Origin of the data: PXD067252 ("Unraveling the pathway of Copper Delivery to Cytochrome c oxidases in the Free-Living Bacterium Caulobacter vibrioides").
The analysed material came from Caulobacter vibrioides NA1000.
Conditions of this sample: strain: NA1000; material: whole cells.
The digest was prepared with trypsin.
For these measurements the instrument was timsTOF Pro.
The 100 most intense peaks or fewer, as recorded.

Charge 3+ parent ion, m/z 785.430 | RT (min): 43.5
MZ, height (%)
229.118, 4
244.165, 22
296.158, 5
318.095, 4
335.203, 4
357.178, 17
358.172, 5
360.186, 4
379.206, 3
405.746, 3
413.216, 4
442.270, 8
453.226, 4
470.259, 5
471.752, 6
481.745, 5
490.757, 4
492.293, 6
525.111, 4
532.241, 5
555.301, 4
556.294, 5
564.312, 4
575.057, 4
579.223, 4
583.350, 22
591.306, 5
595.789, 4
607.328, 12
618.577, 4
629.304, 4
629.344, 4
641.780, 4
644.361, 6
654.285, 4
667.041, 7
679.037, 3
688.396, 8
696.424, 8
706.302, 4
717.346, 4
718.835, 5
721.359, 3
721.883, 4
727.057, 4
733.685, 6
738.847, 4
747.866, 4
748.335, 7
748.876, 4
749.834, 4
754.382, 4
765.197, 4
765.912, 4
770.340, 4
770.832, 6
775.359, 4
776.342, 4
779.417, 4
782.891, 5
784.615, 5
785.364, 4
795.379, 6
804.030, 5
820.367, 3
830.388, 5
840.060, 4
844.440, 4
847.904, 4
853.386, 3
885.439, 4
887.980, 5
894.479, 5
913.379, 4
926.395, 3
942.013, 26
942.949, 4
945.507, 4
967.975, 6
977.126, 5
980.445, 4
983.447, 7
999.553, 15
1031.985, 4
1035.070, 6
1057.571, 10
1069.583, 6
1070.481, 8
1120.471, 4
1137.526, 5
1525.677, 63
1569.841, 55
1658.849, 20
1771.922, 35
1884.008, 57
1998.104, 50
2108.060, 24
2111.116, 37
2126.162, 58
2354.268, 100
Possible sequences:
- DLGALLLEVHGQHETVGLLDPK (fairly confident)
Modified residues: none
Formula: C105H172N28O33
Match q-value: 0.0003
From protein: DNA repair protein RecN (CCNA_02062, A0A0H3C835)
Position in protein: 122-143
Residues the ladder does not order: D1-L2, E8-L18, L19-D20, P21-K22
Peak identities: 244.165 y(2) +PK | 1658.849 y(15) | 1771.922 y(16) +L | 1998.104 y(18) +LL | 999.553 y(18)(2+) | 1035.070 y(19)(2+) +A | 2126.162 y(20) +G | 229.118 b(2) +DL | 357.178 b(4) +GA | 470.259 b(5) +L | 583.350 b(6) +L | 696.424 b(7) +L | 942.013 b(18)(2+) | 2111.116 b(20) +LD | 779.417 prec-18(3+) | 2354.268 prec